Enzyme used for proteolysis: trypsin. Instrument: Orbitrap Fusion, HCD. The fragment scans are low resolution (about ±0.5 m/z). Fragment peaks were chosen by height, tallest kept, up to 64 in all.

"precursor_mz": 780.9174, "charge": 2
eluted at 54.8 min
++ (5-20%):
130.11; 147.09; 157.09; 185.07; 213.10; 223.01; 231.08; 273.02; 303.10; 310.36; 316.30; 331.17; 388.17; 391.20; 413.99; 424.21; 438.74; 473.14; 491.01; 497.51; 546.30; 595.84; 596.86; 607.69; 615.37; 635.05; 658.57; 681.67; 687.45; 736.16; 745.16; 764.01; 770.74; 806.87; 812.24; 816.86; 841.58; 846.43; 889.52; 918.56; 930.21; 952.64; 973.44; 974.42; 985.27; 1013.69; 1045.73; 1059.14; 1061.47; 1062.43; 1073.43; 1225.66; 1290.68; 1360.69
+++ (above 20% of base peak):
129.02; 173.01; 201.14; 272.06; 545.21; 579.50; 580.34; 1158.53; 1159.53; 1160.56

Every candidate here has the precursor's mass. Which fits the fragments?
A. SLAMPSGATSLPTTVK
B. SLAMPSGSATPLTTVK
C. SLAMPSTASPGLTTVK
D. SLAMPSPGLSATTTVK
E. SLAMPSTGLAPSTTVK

(A)
Matched b and y ions per candidate: 14 for A, 9 for B, 9 for C, 8 for D and 10 for E.

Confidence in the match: near certain, 99%
Labelled peaks:
272.06	b3
1158.53	y12
201.14	b2
1159.53	y12 iso1
545.21	y5
173.01	a2
129.02	y1-H2O
846.43	y8
1061.47	y11
147.09	y1
974.42	y10
1062.43	y11 iso1
546.30	y5 iso1
1360.69	y14